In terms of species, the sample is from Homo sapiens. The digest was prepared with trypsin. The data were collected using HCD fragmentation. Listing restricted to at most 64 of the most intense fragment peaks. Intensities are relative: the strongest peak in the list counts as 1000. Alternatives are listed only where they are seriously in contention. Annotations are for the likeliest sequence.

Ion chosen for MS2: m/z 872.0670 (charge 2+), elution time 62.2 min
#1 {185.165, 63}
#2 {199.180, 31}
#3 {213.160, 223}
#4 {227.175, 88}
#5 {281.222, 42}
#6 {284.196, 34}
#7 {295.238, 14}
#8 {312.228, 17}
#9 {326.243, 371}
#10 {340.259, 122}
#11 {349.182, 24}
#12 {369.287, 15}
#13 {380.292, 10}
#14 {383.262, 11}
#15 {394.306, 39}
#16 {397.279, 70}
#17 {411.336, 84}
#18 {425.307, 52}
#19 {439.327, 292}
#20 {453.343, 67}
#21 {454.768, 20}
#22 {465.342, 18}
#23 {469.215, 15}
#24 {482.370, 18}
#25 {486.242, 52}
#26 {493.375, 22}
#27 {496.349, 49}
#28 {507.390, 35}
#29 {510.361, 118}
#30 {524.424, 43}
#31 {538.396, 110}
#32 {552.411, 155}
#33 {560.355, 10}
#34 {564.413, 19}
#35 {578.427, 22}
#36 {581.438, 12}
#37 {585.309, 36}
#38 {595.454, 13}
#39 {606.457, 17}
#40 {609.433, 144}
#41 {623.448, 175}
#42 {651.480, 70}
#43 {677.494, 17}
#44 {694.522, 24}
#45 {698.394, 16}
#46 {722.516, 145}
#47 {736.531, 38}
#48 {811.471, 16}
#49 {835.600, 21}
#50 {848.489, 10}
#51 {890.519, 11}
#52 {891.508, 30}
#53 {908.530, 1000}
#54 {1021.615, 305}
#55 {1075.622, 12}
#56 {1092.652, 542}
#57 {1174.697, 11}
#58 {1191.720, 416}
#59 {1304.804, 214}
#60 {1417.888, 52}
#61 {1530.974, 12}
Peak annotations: 349.182 (y3 +SSR), 486.242 (y4 +H), 585.309 (y5 +V), 698.394 (y6 +L), 811.471 (y7 +L), 908.530 (y8 +P), 454.768 (y8++), 1021.615 (y9 +I), 1092.652 (y10 +A), 1191.720 (y11 +V), 1304.804 (y12 +L), 1417.888 (y13 +L), 1530.974 (y14 +L), 213.160 (b2 +VL), 326.243 (b3 +L), 439.327 (b4 +L), 552.411 (b5 +L), 651.480 (b6 +V), 722.516 (b7 +A), 835.600 (b8 +I), 469.215 (y4-NH3), 890.519 (y8-H2O), 891.508 (y8-NH3), 1075.622 (y10-NH3), 1174.697 (y11-NH3), 185.165 (a2), 694.522 (a7), 199.180 (int LL-CO), 227.175 (int LL), 284.196 (int LVA), 340.259 (int LLL), 397.279 (int LLVA), 453.343 (int LLLL), 560.355 (int PLLVH)
Candidate: VLLLLVAIPLLVHSSR
How sure: secure
Chemical formula: C83H147N21O19
Calculated mass: 1742.1182 Da
Error: +0.7 ppm
Backbone bonds with an ion: 12 of 15
Protein match: Complement C1q-like protein 4 (C1QL4, Q86Z23)
Residues: 2-17
Protein's organism: Homo sapiens
Precursor neutral mass: 1742.119 Da
Residues whose order the peaks leave open: V1-L2, S14-R16